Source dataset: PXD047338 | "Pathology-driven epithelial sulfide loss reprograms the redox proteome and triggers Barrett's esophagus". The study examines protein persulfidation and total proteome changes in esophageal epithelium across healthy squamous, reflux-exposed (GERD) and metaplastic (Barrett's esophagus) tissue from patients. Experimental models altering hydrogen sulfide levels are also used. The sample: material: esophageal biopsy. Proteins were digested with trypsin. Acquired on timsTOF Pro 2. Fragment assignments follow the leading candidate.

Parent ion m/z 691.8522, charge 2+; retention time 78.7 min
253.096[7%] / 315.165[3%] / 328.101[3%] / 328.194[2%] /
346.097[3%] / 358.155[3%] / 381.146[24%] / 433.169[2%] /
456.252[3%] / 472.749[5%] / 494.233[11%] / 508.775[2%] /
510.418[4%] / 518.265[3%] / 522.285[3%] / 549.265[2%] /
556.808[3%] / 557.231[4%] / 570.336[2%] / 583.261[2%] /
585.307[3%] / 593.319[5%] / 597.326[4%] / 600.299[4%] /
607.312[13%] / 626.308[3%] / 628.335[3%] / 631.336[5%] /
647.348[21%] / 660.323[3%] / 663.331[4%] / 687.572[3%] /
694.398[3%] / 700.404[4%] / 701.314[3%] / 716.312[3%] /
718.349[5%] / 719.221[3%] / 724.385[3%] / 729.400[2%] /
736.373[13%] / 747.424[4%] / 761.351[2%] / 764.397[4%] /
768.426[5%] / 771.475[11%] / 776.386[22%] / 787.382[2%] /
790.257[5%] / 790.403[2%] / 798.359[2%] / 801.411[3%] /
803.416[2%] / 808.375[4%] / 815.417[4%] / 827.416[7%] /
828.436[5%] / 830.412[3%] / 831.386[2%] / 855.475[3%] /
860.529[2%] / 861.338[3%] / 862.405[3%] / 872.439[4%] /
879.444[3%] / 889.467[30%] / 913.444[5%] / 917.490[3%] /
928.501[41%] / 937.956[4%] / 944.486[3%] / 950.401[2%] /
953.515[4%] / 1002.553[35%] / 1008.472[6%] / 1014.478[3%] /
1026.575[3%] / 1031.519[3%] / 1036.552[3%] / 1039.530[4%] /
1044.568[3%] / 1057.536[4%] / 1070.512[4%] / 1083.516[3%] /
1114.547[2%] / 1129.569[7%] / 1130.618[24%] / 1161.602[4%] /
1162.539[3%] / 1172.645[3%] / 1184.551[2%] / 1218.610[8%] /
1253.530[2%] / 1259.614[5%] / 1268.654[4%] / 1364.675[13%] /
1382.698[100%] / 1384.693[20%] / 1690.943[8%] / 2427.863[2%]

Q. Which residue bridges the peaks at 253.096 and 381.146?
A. The difference is 128.050, which corresponds to glutamine (Q), residue mass 128.059.

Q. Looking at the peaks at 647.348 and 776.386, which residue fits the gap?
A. Gap 129.038: glutamate (E), residue mass 129.043.

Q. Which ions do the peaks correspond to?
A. 647.348 y5 | 776.386 y6 +E | 889.467 y7 +L | 1002.553 y8 +L | 1130.618 y9 +Q | 253.096 b2 +DH | 381.146 b3 +Q | 494.233 b4 +L | 607.312 b5 +L | 736.373 b6 +E | 872.439 y7-NH3 | 556.808 y9-H2O 2+ | 718.349 b6-H2O | 815.417 b7-H2O | 928.501 b8-H2O | 600.299 b10-H2O 2+ | 1382.698 p

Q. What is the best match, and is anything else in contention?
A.
- DHQLLEPIRDF (prob. 99%)

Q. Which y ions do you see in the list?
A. y5, y6, y7, y8 and y9.

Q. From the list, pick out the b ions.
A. b2, b3, b4, b5 and b6.

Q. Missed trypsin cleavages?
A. Yes; the enzyme missed 1, after R9.